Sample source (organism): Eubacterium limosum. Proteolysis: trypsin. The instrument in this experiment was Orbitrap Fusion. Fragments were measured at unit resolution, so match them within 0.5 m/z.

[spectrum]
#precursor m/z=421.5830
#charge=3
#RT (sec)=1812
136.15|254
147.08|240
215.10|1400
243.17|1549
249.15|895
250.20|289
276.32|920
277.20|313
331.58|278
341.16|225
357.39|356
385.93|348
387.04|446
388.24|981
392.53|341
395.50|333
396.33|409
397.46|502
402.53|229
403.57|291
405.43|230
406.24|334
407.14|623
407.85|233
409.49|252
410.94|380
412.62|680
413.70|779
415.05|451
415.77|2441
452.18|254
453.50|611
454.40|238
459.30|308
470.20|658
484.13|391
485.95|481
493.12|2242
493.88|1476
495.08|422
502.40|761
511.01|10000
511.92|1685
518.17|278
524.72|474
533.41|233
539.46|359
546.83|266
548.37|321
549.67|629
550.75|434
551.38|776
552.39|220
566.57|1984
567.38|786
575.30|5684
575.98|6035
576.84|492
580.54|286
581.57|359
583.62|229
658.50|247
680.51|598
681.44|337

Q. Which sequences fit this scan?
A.
#1 IENLLEYLKK (confidence 0.99)

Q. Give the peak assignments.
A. y8++ at 511.01, y9++ at 575.30, parent-H2O+++ at 415.77, y9-H2O++ at 566.57, b2 at 243.17, a2 at 215.10, y3 at 388.24, y4++ at 276.32, y4 at 551.38, b4 at 470.20, y5 at 680.51, y5 iso1 at 681.44, immonium Y at 136.15, y1 at 147.08, y4 iso1 at 552.39

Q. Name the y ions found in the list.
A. y1, y3, y4, y5, y8 and y9.

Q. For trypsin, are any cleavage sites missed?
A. Yes, 1; the enzyme did not cut after K9.

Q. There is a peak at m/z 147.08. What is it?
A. For m/z 147.08, the assignment is y1: the last residue (K), charge 1+.